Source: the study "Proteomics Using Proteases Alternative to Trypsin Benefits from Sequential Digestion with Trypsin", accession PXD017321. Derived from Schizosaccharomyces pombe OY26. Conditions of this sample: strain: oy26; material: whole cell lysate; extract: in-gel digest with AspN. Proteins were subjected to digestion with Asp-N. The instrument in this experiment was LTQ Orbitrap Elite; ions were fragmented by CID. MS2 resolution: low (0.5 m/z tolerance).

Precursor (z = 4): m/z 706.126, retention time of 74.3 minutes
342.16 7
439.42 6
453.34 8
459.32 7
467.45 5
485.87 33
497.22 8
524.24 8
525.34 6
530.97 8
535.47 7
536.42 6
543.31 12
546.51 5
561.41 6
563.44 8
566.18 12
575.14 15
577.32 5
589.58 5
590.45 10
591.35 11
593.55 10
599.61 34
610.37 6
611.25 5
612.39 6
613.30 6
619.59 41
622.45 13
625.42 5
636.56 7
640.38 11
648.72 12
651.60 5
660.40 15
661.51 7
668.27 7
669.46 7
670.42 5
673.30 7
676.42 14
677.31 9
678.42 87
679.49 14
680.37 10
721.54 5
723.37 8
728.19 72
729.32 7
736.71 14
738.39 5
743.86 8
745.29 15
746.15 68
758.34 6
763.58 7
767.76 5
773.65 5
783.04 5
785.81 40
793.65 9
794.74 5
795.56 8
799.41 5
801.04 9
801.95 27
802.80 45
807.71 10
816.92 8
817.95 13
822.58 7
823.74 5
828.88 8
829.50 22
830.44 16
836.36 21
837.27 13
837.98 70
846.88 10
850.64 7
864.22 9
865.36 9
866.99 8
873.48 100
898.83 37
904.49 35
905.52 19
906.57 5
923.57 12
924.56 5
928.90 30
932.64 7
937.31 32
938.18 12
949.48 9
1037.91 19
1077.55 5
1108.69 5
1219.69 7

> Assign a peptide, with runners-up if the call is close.
* DEKYGQDIQAAINPVAGKTVTPKQLH, firm

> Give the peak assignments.
575.14 (b10^2+ or b5-H2O); 590.45 (y11^2+); 622.45 (y5); 723.37 (y6); 745.29 (y14^2+); 801.95 (y15^2+); 836.36 (b7); 837.27 (b7 iso1); 837.98 (y16^2+); 873.48 (y17^2+); 923.57 (y8); 924.56 (y8 iso1); 937.31 (y18^2+); 949.48 (b8); 1077.55 (b9); 1108.69 (y10); 1219.69 (b11)

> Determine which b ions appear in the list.
b7, b8, b9 and b11.